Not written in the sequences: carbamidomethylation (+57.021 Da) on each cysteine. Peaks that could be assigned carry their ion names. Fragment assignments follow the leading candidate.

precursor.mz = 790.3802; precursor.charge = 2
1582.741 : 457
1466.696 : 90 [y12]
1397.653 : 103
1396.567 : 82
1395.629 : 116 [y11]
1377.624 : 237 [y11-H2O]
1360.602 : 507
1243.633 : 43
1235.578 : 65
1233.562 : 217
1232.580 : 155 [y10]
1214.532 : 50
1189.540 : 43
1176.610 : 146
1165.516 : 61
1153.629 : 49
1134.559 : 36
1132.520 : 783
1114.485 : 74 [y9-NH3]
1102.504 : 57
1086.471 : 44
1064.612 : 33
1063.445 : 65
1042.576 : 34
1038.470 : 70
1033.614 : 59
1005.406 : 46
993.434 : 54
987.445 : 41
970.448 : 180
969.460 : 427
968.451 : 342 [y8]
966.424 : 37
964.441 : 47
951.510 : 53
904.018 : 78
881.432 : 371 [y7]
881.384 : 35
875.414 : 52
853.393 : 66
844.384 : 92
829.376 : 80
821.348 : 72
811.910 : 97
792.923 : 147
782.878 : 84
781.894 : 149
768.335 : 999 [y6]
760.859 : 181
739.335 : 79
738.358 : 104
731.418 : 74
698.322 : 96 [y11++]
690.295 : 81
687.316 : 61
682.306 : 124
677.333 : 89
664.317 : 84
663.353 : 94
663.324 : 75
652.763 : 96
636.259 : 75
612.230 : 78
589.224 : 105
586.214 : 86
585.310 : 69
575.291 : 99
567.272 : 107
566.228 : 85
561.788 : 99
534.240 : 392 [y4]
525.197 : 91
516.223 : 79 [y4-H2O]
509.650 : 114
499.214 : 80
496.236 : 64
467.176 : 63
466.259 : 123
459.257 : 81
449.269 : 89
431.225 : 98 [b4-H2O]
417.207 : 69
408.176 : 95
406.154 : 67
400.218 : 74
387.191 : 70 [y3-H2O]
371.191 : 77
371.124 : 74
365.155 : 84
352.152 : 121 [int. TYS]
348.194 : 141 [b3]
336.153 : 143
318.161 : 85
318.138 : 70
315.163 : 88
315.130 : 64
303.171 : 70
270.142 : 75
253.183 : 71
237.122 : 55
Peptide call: IAYTYSISFEEEK
Match confidence: 99%
Mods: none
Elemental formula: C73H106N14O25
Precursor error: +0.3 ppm
Intensity explained: 28%
Cleavages seen: 7 of 12
Protein match: Transmembrane 9 superfamily member 2 (Tm9sf2, P58021)
Species: Mus musculus
Measured neutral mass: 1578.746 Da
Order not fixed by the main ion series: T4-Y5, S8-F9, E10-K13

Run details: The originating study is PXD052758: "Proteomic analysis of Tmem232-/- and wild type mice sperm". Sample source (organism): Mus musculus. Recorded for this sample: material: sperm from caudal epididymis; time: 8 weeks old; multiplexed genotypes: Tmem232 knockout and wild type. The proteins were cleaved with trypsin. Tandem mass spectra were obtained on timsTOF Pro. The peak lists were processed by MaxQuant, which moves fragments of known charge to their 1+ m/z.